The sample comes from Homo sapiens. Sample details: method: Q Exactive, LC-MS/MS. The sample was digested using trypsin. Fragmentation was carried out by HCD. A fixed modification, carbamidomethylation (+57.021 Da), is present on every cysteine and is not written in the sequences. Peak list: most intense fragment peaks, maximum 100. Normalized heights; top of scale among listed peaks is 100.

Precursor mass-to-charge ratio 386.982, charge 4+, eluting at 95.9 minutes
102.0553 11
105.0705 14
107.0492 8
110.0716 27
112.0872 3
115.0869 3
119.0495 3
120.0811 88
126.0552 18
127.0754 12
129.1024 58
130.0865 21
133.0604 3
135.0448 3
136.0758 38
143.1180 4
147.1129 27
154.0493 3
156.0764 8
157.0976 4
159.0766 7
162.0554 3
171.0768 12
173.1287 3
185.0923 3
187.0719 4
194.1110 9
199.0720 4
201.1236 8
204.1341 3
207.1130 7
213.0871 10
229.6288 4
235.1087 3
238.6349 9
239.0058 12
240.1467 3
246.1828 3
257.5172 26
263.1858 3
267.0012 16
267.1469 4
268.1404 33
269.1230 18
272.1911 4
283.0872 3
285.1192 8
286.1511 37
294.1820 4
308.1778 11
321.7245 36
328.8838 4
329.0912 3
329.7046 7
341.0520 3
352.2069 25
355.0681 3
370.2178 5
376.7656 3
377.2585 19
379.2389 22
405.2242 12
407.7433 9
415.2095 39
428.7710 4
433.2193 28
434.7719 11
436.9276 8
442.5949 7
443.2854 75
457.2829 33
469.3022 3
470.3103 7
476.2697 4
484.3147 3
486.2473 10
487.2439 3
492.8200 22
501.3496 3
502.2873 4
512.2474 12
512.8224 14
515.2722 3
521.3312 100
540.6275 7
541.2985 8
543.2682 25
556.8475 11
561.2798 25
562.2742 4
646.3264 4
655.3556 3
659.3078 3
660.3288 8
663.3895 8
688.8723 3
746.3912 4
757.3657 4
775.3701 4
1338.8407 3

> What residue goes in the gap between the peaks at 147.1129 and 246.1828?
The separation is 99.0699, consistent with valine (V) at residue mass 99.0684.

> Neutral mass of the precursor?
1543.899 Da, from (m/z − 1.00728) × 4.

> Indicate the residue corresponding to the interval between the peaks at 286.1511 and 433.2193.
The two peaks differ by 147.0682; this matches phenylalanine (F), residue mass 147.0684.

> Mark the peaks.
  102.06 a1
  112.09 imm(R-NH3)
  120.08 imm(F)
  129.10 y1-H2O
  130.09 y1-NH3
  147.11 y1
  157.10 GV internal
  246.18 y2
  257.52 y6 3+
  268.14 b2-H2O
  269.12 b2-NH3
  286.15 b2
  328.88 y8 3+
  377.26 y6-NH3 2+
  405.22 a3
  415.21 b3-H2O
  433.22 b3
  434.77 y7-NH3 2+
  443.29 y7 2+
  486.25 b4-H2O
  492.82 y8 2+
  501.35 y4
  512.82 y9-NH3 2+
  521.33 y9 2+
  543.27 b5-H2O
  556.85 y10 2+
  561.28 b5
  757.37 b7-H2O
  775.37 b7

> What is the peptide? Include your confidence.
* ERFAGVDIRVRVK (confident)

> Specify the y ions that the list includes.
y1, y2, y4, y6, y7, y8, y9 and y10.

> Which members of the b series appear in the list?
b2, b3, b5 and b7.